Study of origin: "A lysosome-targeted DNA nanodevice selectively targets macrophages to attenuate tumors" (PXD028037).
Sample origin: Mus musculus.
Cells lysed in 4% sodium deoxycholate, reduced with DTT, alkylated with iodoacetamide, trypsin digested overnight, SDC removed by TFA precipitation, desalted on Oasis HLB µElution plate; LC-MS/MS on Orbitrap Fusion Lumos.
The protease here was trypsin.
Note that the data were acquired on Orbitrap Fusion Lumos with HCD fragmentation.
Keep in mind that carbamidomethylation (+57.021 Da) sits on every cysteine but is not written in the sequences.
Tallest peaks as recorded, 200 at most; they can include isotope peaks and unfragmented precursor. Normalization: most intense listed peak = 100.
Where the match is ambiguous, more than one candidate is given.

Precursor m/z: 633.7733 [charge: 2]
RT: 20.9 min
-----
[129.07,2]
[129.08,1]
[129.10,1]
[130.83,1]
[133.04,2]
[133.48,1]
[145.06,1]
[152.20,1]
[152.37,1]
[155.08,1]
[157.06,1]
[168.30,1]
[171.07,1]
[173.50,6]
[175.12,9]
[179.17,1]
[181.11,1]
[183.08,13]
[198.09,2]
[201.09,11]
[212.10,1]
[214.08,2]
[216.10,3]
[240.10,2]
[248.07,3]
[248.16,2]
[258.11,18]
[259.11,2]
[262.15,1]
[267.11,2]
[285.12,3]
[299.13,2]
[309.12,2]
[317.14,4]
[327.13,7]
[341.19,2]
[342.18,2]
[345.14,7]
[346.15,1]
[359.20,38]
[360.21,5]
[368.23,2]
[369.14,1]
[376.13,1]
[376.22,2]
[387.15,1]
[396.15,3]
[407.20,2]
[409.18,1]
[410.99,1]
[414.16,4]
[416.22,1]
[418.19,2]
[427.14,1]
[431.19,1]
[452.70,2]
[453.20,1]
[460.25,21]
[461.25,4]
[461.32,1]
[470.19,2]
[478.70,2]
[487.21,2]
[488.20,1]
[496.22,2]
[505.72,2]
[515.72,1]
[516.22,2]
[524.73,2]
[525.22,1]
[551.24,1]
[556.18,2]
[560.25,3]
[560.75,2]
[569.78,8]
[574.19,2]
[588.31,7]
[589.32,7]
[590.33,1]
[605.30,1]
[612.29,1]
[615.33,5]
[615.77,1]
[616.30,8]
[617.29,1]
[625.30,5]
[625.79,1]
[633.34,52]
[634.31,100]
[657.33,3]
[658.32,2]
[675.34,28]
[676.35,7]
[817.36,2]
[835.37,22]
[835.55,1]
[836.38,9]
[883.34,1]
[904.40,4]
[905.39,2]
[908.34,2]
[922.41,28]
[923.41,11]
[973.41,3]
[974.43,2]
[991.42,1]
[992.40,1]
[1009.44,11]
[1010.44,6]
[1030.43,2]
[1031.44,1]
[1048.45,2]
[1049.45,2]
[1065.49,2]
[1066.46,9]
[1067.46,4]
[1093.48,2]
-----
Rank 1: [+42.0106]-SAGSSCSQTPSR (0.99)
Mods: acetylation on the N-terminus; Calculated mass: 1265.5306 Da; Error: +1.1 ppm; From protein: Eukaryotic translation initiation factor 4E-binding protein 1 (Eif4ebp1, Q60876); Position in protein: 2-13; Species: Mus musculus; Measured neutral mass: 1265.532 Da; Order taken from the database: S1-A2
Annotation:
* 129.07 = internal-AG
* 133.04 = immonium C(cam)
* 145.06 = internal-GS
* 175.12 = y1
* 183.08 = b2-H2O
* 198.09 = internal-SQ-H2O
* 201.09 = b2
* 216.10 = internal-SQ
* 240.10 = b3-H2O
* 248.07 = internal-SC
* 258.11 = b3
* 259.11 = b3 isotope
* 262.15 = y2
* 317.14 = a4
* 327.13 = b4-H2O
* 342.18 = y3-NH3
* 345.14 = b4
* 359.20 = y3
* 360.21 = y3 isotope
* 376.13 = internal-CSQ
* 409.18 = y7-H2O++
* 414.16 = b5-H2O
* 418.19 = y7++
* 452.70 = y8-H2O++
* 460.25 = y4
* 461.25 = y4 isotope
* 496.22 = y9-H2O++
* 524.73 = y10-H2O++
* 525.22 = y10-H2O++ isotope
* 560.25 = y11-H2O++
* 560.75 = y11-H2O++ isotope
* 574.19 = b6-H2O
* 588.31 = y5
* 657.33 = y6-H2O
* 658.32 = y6-NH3
* 675.34 = y6
* 676.35 = y6 isotope
* 817.36 = y7-H2O
* 835.37 = y7
* 836.38 = y7 isotope
* 904.40 = y8-H2O
* 905.39 = y8-H2O isotope
* 908.34 = b9
* 922.41 = y8
* 923.41 = y8 isotope
* 991.42 = y9-H2O
* 992.40 = y9-NH3
* 1009.44 = y9
* 1010.44 = y9 isotope
* 1048.45 = y10-H2O
* 1049.45 = y10-H2O isotope
* 1066.46 = y10
* 1067.46 = y10 isotope